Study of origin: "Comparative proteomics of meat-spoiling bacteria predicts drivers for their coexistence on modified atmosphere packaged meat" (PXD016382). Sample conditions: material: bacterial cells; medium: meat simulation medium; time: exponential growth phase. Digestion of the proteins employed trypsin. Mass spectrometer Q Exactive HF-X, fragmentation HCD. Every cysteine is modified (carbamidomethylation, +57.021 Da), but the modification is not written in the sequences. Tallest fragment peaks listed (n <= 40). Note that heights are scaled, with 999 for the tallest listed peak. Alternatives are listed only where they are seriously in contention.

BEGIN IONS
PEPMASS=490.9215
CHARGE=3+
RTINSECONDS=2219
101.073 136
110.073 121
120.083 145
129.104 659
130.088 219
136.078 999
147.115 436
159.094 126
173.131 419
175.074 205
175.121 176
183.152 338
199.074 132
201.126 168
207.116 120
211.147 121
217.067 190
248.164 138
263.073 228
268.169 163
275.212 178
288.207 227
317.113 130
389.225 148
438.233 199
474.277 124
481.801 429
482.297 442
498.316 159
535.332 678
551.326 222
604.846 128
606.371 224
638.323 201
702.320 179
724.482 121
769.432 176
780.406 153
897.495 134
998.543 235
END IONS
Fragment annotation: 129.104 y1-H2O; 130.088 y1-NH3; 136.078 imm(Y); 147.115 y1; 183.152 internal PI-CO; 199.074 b2-CH4SO; 211.147 internal PI; 263.073 b2; 268.169 y4²⁺; 275.212 y2; 389.225 internal PYK; 535.332 y4; 604.846 y11²⁺; 606.371 y5; 638.323 b7-CH4SO; 702.320 b7; 769.432 y6; 897.495 y8; 998.543 y9
Peptide: M(ox)DPITGAYAPYKK [very strong, 99%]
Mods: oxidation on M1; Chemical formula: C67H103N15O20S; Precursor error: +13.7 ppm; Bond coverage: 8 of 12; Order not shown by the fragments: M1-D2, P3-I4, G6-A7, P10-Y11